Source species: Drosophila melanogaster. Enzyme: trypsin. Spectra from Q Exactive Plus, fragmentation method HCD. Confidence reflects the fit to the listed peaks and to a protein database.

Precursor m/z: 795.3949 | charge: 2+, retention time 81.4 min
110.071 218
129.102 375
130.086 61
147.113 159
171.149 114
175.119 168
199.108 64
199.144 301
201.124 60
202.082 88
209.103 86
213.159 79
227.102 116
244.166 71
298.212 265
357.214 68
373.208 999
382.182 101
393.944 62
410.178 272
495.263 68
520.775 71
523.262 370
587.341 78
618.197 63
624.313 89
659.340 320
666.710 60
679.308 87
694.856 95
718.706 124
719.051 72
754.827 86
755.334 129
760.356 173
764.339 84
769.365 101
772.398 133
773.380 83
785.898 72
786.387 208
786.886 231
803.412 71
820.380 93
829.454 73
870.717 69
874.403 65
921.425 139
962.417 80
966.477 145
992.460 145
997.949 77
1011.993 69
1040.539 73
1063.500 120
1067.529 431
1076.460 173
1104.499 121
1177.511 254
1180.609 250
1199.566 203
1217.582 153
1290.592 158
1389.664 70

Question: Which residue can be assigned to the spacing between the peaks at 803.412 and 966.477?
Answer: Peak-to-peak difference 163.065; matches tyrosine (Y), residue mass 163.063.

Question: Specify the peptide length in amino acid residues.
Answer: The peptide has 14 residues.

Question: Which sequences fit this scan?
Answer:
  SNAHLTYSETLPEK: almost certain

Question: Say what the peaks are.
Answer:
| m/z | ion |
|---|---|
| 110.071 | H immonium |
| 129.102 | y1-H2O |
| 130.086 | y1-NH3 |
| 147.113 | y1 |
| 199.108 | int. PE-CO |
| 202.082 | b2 |
| 209.103 | int. AH |
| 227.102 | int. PE |
| 373.208 | y3 |
| 382.182 | a4 |
| 410.178 | b4 |
| 523.262 | b5 |
| 587.341 | y5 |
| 624.313 | b6 |
| 659.340 | y11++ |
| 694.856 | y12++ |
| 769.365 | b7-H2O |
| 786.387 | precursor-H2O++ |
| 786.886 | precursor-NH3++ |
| 803.412 | y7 |
| 874.403 | b8 |
| 966.477 | y8 |
| 1067.529 | y9 |
| 1104.499 | b10 |
| 1180.609 | y10 |
| 1199.566 | b11-H2O |
| 1217.582 | b11 |

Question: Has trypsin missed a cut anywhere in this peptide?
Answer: No.